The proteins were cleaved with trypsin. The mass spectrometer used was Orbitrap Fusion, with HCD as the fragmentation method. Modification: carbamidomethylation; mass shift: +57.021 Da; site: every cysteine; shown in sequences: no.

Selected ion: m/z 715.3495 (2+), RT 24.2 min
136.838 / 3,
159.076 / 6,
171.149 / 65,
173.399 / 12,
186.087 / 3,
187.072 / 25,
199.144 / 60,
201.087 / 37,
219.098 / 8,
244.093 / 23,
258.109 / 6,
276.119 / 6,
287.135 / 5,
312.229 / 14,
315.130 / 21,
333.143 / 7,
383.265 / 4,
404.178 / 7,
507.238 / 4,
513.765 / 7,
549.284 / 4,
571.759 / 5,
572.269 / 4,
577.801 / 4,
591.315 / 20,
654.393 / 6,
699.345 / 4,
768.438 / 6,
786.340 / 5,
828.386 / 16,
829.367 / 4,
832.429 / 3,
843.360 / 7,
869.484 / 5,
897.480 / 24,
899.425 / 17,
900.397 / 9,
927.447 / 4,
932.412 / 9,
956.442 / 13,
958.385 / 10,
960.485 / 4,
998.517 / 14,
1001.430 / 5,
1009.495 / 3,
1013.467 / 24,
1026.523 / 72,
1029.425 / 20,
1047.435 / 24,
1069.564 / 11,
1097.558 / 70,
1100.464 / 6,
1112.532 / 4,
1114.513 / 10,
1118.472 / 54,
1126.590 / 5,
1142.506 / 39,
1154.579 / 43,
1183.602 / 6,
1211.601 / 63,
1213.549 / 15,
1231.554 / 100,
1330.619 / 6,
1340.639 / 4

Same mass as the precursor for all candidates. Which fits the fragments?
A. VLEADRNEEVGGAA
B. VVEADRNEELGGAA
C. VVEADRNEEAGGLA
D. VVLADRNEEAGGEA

D
b and y ions that find a matching peak: 3 for A, 4 for B, 4 for C and 22 for D.

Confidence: 99%
Fragment ions: 159.08: internal AD-CO; 171.15: a2+; 186.09: internal AGG; 187.07: internal AD; 199.14: b2+; 201.09: y2-H2O+; 219.10: y2+; 244.09: internal NE; 258.11: y3-H2O+; 276.12: y3+; 312.23: b3+; 315.13: y4-H2O+; 333.14: y4+; 383.27: b4+; 404.18: y5+; 513.77: b9++; 549.28: b10++; 654.39: b6+; 768.44: b7+; 869.48: a8+; 897.48: b8+; 932.41: y9+; 1009.50: b9-NH3+; 1026.52: b9+; 1029.43: y10-H2O+; 1047.44: y10+; 1069.56: a10+; 1097.56: b10+; 1100.46: y11-H2O+; 1118.47: y11+; 1126.59: a11+; 1154.58: b11+; 1183.60: a12+; 1211.60: b12+; 1213.55: y12-H2O+; 1231.55: y12+; 1330.62: y13+; 1340.64: b13+